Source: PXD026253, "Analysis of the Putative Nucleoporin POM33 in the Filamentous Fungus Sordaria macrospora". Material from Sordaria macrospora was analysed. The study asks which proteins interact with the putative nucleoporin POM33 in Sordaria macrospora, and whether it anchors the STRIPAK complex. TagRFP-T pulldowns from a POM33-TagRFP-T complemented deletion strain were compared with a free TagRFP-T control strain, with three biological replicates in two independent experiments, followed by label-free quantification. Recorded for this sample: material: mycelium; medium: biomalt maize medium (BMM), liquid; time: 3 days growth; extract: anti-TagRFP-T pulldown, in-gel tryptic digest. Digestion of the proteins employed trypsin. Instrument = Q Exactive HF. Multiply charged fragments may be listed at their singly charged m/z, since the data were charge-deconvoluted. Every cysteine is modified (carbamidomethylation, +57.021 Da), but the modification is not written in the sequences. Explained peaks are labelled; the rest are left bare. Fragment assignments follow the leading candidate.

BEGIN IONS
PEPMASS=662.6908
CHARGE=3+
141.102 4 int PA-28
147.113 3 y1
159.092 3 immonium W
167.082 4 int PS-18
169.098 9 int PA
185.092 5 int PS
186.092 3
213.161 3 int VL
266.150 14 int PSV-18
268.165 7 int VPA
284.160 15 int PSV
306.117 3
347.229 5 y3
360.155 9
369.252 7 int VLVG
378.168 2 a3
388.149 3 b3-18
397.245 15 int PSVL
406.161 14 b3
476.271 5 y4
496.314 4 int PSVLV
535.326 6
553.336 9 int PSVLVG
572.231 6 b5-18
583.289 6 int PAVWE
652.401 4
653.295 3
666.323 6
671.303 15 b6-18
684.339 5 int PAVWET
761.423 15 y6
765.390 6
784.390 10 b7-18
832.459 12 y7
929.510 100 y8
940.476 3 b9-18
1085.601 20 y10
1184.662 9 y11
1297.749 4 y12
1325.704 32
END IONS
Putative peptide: (fo)-EFTPSVLVGVPAVWETVK [0.70]; else EFTPS(fo)VLVGVPAVWETVK [0.15]
The peaks do not settle the modification site.
Observed mass: 1985.051 Da